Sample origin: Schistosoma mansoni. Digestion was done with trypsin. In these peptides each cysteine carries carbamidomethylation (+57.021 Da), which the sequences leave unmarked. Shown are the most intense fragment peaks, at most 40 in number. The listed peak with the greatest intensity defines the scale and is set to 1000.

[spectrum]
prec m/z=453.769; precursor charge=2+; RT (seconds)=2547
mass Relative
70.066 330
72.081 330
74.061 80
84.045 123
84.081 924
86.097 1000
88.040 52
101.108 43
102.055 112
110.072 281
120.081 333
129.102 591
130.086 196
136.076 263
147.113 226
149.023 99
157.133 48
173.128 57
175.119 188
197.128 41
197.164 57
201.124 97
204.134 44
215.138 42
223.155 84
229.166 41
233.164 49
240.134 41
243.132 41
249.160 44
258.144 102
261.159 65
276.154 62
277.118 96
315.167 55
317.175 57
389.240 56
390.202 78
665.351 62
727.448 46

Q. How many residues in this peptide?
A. A total of 7 residues.

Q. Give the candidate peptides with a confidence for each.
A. KLFELEK
Confidence: 0.95

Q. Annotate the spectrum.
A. 86.097 is imm L/I, 84.081 is imm K-NH3, 129.102 is y1-H2O, 120.081 is imm F, 147.113 is y1, 130.086 is y1-NH3, 84.045 is imm E-H2O, 102.055 is imm E, 258.144 is y2-H2O, 390.202 is int LFE, 276.154 is y2, 665.351 is y5, 389.240 is y3, 101.108 is a1

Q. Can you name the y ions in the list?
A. y1, y2, y3 and y5.

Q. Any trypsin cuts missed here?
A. 1 left uncut: after K1.

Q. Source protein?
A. Eh domain containing/past-1-related (A0A3Q0KGY0), residues 267 to 273.

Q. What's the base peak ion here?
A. Identity of m/z 86.097: imm L/I - the immonium ion of leucine or isoleucine.